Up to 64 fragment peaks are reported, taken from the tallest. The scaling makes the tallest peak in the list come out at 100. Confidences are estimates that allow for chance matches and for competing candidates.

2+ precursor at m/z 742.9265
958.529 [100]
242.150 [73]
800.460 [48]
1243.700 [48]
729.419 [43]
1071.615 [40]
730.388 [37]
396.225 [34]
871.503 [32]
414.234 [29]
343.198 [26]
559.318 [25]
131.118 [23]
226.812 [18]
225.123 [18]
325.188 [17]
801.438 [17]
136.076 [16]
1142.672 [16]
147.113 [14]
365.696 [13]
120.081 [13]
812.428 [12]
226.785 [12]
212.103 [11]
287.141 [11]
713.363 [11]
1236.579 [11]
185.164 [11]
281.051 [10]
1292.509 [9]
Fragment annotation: 147.113 [y1], 225.123 [b2-NH3], 242.150 [b2], 325.188 [b3-H2O], 343.198 [b3], 396.225 [b4-H2O], 414.234 [b4], 559.318 [y5], 729.419 [y7], 800.460 [y8], 871.503 [y9], 958.529 [y10], 1071.615 [y11], 1243.700 [y13]
Proposed peptide: IQTAISAAGLGNQIK [secure]
Monoisotopic mass: 1483.8358 Da; Error: +1.8 ppm; Explained intensity: 69%; Backbone bonds with an ion: 9 of 14; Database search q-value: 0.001; Observed mass: 1483.838 Da; Stretches of unproven order: I1-Q2, G9-L10, G11-I14

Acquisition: Taxonomy: Olea europaea subsp. europaea. Enzyme used for proteolysis: trypsin. Spectra were acquired on Orbitrap Exploris 240.